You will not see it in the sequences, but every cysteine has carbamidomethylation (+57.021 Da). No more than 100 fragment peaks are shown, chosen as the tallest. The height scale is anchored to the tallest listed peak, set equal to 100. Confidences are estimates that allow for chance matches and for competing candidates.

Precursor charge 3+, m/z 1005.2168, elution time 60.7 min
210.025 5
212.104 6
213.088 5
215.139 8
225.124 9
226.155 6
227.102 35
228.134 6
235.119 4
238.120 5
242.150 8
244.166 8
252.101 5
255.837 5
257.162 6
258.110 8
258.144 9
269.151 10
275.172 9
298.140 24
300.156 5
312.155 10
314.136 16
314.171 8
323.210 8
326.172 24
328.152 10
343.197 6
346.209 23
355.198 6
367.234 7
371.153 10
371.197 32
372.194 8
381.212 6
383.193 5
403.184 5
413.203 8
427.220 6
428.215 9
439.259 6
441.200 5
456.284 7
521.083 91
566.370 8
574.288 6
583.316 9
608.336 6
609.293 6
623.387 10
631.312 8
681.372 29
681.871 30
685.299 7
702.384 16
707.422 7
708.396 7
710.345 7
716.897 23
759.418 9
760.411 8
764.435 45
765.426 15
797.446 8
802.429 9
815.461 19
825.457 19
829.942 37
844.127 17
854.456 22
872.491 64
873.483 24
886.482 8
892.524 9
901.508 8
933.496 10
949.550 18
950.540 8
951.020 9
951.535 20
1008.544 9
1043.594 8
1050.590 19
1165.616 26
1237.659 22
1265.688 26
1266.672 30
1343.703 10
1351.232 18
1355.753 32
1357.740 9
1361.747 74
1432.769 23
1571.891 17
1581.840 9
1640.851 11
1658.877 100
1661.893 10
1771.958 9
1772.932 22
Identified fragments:
275.17  y2
346.21  y3
707.42  y6
764.44  y7
892.52  y8
949.55  y9
1050.59  y10
1165.62  y11
583.32  y11^2
1361.75  y13
681.37  y13^2
1432.77  y14
716.90  y14^2
1658.88  y16
829.94  y16^2
1771.96  y17
886.48  y17^2
950.54  y18^2
1265.69  y24^2
314.17  b3
371.20  b4
1355.75  b13
1581.84  b15
257.16  y2-H2O
258.14  y2-NH3
1640.85  y16-H2O
343.20  a4
228.13  internal GLG
298.14  internal PEA
300.16  internal ELG
312.16  internal PVD
314.14  internal PTD
383.19  internal APVD
413.20  internal PVDT
427.22  internal PTDL
574.29  internal PTDLF
609.29  internal PEAPVD
702.38  internal PTDLFK
681.87  y13^2 M+1
Proposed peptide: AELGLGPTDLFKLPEAPVDTGKGFTLAQK (near certain)
Molecular formula: C138H221N33O42
Bonds covered: 16 of 28
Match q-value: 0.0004
Measured neutral mass: 3012.629 Da
Residues the ladder does not order: A1-L3, G6-F11, P14-E15, P17-V18, F24-L26, Q28-K29

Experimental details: Enzyme used for proteolysis: trypsin. Spectra from Q Exactive HF, fragmentation method HCD.